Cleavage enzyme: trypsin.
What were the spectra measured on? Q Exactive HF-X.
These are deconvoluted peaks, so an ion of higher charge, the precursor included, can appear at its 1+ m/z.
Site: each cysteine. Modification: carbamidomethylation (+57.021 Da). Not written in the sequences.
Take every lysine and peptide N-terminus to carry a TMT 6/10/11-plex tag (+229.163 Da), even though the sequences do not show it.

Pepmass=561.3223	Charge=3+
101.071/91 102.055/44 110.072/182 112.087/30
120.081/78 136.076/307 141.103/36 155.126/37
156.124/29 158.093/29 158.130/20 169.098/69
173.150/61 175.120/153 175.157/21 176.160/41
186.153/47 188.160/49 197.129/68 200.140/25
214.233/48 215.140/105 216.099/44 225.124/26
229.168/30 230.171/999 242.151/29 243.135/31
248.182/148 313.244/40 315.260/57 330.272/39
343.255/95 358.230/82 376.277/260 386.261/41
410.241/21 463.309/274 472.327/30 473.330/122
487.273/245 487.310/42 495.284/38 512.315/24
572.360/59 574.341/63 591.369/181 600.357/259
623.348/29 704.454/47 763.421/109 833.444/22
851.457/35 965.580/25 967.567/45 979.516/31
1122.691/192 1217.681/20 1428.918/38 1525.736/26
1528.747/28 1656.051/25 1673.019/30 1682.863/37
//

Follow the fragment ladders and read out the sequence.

The precursor is at m/z 561.3223, its charge is 3+, and its neutral mass is 1680.945 Da.

The y series goes from the C-terminus, and its starting value is water plus a proton (19.018):
y1 376.277: +357.259 = K(+229.16)
y2 463.309: +87.032 = S
y3 591.369: +128.060 = Q
y4 704.454: +113.085 = L/I
Gap from the last y ion to MH+: 977.50 = a stretch that the mass alone does not identify

In the b series, reading runs from the N-terminus and begins at a proton (1.007):
b1 358.230: +357.223 = Q with the terminal +229.16
b2 487.273: +129.043 = E
b3 600.357: +113.084 = L/I
b4 763.421: +163.064 = Y

Given the precursor mass, the b ion at 763.421 and the y ion at 704.454 break bonds that are 215.08 apart: possibly N + T, or Q + S

So far the sequence reads QELY{215.08}LQSK, with masses in place of the unread parts. Any L could be I.

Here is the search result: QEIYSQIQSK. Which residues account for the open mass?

- SQ: calculated 215.091, observed 215.08
Its calculated mass is 1680.945 Da, and the precursor gives 1680.945.

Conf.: near certain, 99%
Annotated peaks:
| m/z | ion |
|---|---|
| 101.071 | imm Q |
| 102.055 | imm E |
| 136.076 | imm Y |
| 230.171 | whole tag |
| 358.230 | b1+ |
| 376.277 | y1+ |
| 463.309 | y2+ |
| 487.273 | b2+ |
| 572.360 | a3+ |
| 574.341 | y3-NH3+ |
| 591.369 | y3+ |
| 600.357 | b3+ |
| 704.454 | y4+ |
| 763.421 | b4+ |